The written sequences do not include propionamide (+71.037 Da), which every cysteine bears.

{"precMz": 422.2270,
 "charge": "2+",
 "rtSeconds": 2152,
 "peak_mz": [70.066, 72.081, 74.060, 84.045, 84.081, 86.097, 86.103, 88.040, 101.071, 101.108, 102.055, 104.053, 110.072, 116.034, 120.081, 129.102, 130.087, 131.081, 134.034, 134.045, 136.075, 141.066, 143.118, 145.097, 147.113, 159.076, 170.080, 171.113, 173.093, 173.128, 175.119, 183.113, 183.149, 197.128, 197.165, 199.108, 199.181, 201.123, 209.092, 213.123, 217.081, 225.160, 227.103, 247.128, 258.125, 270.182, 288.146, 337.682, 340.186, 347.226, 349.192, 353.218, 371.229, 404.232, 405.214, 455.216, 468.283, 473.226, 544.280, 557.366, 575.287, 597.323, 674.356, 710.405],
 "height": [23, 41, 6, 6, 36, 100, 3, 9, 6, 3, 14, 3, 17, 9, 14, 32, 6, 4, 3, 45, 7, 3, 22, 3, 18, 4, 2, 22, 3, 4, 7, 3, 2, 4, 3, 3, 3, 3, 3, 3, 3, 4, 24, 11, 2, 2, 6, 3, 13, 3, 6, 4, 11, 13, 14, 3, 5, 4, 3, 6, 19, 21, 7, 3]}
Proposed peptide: KIEPELD (confidence 85%)
Elemental formula: C37H62N8O14; Error: +1.1 ppm; Bond coverage: 4 of 6; Protein: Glucose-6-phosphate isomerase (GPI, Q3ZBD7); Protein positions: 524-530; Protein's organism: Bos taurus; Observed mass: 842.439 Da
What each peak is: 134.045 (y1) | 247.128 (y2) | 473.226 (y4) | 371.229 (b3) | 468.283 (b4) | 597.323 (b5) | 710.405 (b6) | 116.034 (y1-H2O) | 455.216 (y4-H2O) | 225.160 (b2-NH3) | 353.218 (b3-H2O) | 101.108 (a1) | 340.186 (int. IEP) | 70.066 (immonium P) | 84.045 (immonium E-H2O) | 84.081 (immonium K-NH3) | 86.097 (immonium L/I) | 88.040 (immonium D) | 102.055 (immonium E)

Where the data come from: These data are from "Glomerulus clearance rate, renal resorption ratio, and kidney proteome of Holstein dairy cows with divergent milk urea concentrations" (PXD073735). organism=Bos taurus. Sample details: strain: German Holstein; material: kidney cortex and medulla; medium: total mixed ration, 15% crude protein. The digestion used trypsin. The peptides were measured on Q Exactive HF.